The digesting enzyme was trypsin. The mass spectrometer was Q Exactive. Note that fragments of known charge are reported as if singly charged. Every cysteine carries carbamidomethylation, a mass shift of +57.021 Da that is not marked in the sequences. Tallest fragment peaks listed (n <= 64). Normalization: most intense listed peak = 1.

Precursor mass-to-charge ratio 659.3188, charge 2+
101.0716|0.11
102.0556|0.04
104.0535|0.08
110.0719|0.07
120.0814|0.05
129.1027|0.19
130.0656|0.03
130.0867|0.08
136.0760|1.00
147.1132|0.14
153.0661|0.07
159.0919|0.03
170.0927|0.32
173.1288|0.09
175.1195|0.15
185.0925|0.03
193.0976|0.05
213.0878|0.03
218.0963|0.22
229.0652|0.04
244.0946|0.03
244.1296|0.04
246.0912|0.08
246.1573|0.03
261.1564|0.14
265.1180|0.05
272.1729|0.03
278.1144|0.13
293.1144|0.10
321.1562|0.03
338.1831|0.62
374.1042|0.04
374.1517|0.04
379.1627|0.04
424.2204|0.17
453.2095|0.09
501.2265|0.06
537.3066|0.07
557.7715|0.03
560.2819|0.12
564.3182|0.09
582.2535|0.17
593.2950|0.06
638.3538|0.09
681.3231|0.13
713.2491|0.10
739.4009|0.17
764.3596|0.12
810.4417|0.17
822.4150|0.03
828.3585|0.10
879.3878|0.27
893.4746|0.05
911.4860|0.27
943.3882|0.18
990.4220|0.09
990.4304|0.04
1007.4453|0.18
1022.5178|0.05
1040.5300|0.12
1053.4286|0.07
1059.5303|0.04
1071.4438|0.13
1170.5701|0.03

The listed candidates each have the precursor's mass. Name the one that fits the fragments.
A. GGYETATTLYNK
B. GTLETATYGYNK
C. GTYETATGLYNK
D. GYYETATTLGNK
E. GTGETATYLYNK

Choice A, GGYETATTLYNK. Totals of matched b and y ions: 10 for A, 3 for B, 4 for C, 2 for D and 4 for E.

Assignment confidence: 99%
Ion assignments:
y1: 147.1132
y2: 261.1564
y3: 424.2204
y4: 537.3066
y5: 638.3538
y6: 739.4009
y7: 810.4417
y8: 911.4860
y9: 1040.5300
b3: 278.1144
y1-H2O: 129.1027
y1-NH3: 130.0867
y2-NH3: 244.1296
y8-H2O: 893.4746
y9-H2O: 1022.5178
y10-H2O^2: 593.2950
immonium E: 102.0556
immonium Y: 136.0760